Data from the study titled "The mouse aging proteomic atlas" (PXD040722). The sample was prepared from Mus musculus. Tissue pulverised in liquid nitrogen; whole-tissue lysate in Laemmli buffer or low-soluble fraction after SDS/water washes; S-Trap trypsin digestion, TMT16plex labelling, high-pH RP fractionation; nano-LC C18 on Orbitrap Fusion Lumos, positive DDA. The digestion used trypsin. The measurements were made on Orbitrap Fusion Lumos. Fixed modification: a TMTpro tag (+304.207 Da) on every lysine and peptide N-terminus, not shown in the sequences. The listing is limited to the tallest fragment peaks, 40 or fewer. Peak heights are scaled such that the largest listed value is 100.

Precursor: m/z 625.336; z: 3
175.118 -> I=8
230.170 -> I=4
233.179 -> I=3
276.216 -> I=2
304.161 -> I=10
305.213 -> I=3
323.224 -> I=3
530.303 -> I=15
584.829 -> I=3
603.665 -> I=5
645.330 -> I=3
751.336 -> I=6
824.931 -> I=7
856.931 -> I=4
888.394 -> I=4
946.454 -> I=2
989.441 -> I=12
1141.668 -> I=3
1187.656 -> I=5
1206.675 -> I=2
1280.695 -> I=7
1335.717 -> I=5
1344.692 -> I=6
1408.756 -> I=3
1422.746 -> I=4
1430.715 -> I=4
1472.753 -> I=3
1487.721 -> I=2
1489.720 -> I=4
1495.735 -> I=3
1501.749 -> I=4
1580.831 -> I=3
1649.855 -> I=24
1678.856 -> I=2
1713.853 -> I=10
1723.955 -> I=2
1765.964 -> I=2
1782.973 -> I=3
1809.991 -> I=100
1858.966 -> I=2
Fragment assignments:
- 175.118: y1+
- 530.303: y4+
- 645.330: y5+
- 1206.675: y7+
- 1335.717: y8+
- 1422.746: y9+
- 1344.692: b6+
- 1472.753: b7+
- 1280.695: b6-CH4SO+
- 1408.756: b7-CH4SO+
- 305.213: intact tag
Putative peptide: M[+15.9949]SEKEDQVQR
Assignment confidence: 0.99
Modified residues: oxidation on M1; Molecular formula: C65[13C]14H134N18[15N]4O27S; Bond coverage: 7 of 9; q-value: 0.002; Species: Mus musculus; Stretches of unproven order: K4-E5, V8-Q9